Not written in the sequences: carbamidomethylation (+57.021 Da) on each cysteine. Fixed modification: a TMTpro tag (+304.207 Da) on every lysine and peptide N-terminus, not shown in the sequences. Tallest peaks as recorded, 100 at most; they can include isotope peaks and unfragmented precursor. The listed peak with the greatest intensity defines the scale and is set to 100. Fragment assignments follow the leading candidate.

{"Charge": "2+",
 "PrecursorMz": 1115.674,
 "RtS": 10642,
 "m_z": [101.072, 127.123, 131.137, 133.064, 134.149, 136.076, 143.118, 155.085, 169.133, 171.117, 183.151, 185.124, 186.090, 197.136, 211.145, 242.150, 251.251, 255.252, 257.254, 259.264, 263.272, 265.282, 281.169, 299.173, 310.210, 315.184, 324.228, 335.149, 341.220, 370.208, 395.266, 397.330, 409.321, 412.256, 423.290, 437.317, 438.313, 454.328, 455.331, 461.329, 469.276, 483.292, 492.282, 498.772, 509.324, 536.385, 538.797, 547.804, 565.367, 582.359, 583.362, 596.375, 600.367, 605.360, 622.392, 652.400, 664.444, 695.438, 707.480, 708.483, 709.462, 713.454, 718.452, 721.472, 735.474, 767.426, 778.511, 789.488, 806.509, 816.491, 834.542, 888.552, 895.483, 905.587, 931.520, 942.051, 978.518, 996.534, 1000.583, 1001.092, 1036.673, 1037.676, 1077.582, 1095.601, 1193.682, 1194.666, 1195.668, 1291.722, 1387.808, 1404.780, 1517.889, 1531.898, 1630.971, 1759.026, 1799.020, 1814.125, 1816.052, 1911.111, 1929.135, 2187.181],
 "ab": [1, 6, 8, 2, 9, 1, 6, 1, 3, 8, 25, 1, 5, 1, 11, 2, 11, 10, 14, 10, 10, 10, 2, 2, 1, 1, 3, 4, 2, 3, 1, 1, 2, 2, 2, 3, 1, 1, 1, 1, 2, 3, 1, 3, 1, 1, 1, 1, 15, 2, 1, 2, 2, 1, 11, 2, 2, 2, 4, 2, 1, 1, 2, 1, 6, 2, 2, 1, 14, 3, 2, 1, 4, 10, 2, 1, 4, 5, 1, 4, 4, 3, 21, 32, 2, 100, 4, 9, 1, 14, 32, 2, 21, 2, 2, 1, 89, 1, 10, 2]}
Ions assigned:
ion	m/z
y6	600.367
y7 +L	713.454
y10 +PIL	1036.673
b3 +AYL	652.400
b4 +D	767.426
b5 +Q	895.483
b6 +T	996.534
b7 +V	1095.601
b8 +V	1194.666
b9 +P	1291.722
b11 +IL	1517.889
b12 +L	1630.971
b13 +Q	1759.026
b14 +G	1816.052
b15 +L	1929.135
b6-H2O	978.518
b7-H2O	1077.582
b14-NH3	1799.020
b15-H2O	1911.111
PI internal	211.145
LQ internal	242.150
LQG internal	299.173
VPI internal	310.210
PIL internal	324.228
GLAV internal	341.220
QGLA internal	370.208
LLQG internal	412.256
PILLQ internal	565.367
PILLQG internal	622.392
imm(Q)	101.072
imm(Y)	136.076
reporter ion	127.123
reporter ion	131.137
reporter ion	134.149
y10 iso1	1037.676
b8 iso1	1195.668
Proposed sequence: AYLDQTVVPILLQGLAVL (near certain)
Modified residues: only the fixed ones; Molecular formula: C99[13C]7H177N21[15N]2O28; Backbone bonds with an ion: 12 of 17; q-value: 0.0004; Species: Cricetulus griseus; Termini: one end was not made by the enzyme; Residues the ladder does not order: A1-L3, A16-L18

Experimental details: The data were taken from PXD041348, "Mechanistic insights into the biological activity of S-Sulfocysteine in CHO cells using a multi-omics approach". Taxon: Cricetulus griseus. Conditions of this sample: run type: fraction series; strain: CHO-K1 GS; material: cells; extract: tryptic peptides, high pH reversed-phase fraction; fraction: fraction 4. Enzymatic digestion was performed using trypsin. MS used: timsTOF Pro.